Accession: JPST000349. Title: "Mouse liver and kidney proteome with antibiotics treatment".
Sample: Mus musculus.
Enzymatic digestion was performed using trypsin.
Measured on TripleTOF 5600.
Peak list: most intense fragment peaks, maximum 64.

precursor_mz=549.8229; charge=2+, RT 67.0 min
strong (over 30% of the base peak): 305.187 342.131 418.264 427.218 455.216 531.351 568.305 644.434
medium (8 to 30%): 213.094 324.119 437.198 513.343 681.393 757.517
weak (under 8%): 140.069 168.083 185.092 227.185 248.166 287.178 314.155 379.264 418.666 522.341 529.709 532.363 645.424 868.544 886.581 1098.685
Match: (-17.03)-QTELLLLGTK
Match confidence: 99%
PTMs: cyclisation to pyroglutamate on the N-terminus | Formula: C50H87N11O16 | Species: Mus musculus | Neutral mass: 1097.631 Da
Fragment annotation:
m/z 185.092: a2+
m/z 305.187: y3+
m/z 324.119: b3-H2O+
m/z 342.131: b3+
m/z 379.264: y7++
m/z 418.264: y4+
m/z 427.218: a4+
m/z 437.198: b4-H2O+
m/z 455.216: b4+
m/z 513.343: y5-H2O+
m/z 531.351: y5+
m/z 568.305: b5+
m/z 644.434: y6+
m/z 681.393: b6+
m/z 757.517: y7+
m/z 868.544: y8-H2O+